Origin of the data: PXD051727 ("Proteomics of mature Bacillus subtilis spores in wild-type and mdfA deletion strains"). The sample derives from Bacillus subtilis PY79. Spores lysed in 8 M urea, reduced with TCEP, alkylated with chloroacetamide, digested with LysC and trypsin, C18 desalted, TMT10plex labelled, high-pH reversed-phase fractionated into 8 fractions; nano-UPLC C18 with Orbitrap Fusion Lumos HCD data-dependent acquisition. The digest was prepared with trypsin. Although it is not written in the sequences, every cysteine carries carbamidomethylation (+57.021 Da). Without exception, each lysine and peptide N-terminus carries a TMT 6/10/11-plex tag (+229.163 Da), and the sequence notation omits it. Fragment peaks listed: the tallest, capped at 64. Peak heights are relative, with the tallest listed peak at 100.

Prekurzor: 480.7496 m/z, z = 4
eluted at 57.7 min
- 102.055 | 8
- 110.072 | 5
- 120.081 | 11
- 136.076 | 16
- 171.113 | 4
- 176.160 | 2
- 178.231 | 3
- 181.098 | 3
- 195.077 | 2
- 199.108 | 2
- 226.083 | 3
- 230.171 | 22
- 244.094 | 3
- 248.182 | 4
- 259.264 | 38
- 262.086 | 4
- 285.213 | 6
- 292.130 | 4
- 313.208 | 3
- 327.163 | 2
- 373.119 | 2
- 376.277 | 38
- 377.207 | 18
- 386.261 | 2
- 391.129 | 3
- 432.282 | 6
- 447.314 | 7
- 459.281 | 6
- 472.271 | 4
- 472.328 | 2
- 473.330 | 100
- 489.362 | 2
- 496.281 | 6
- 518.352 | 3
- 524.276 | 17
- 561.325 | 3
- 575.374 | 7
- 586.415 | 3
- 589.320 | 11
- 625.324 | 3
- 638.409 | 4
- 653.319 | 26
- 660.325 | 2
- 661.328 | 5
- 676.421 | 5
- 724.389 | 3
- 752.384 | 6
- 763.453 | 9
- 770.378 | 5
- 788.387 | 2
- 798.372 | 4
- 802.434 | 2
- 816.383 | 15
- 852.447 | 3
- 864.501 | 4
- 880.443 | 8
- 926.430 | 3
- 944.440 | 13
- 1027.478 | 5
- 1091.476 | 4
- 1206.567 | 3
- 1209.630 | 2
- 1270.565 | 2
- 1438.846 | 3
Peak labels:
376.277  y1+ +K
473.330  y2+ +P
586.415  y3+ +L
377.207  b1+ +M(ox)
524.276  b2+ +F
653.319  b3+ +E
816.383  b4+ +Y
944.440  b5+ +Q
1091.476  b6+ +M(ox)
589.320  b3-CH4SO+
752.384  b4-CH4SO+
798.372  b4-H2O+
880.443  b5-CH4SO+
926.430  b5-H2O+
1027.478  b6-CH4SO+
1270.565  b8-CH4SO+
496.281  a2+
625.324  a3+
788.387  a4+
226.083  internal NE-H2O
244.094  internal NE
262.086  internal M(ox)N
292.130  internal YQ
373.119  internal M(ox)NE-H2O
391.129  internal M(ox)NE
102.055  imm. E
120.081  imm. F
136.076  imm. Y
230.171  tag ion
Suggested sequence: M(ox)FEYQM(ox)NELPK - fairly confident
Chemical formula: C80[13C]8H136N16[15N]2O25S2
Error: +6.2 ppm
Bond coverage: 9 of 10
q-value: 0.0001
Protein: AB hydrolase superfamily protein YisY (yisY, O06734)
Protein's organism: Bacillus subtilis
Observed mass: 1918.969 Da
Order taken from the database: N7-E8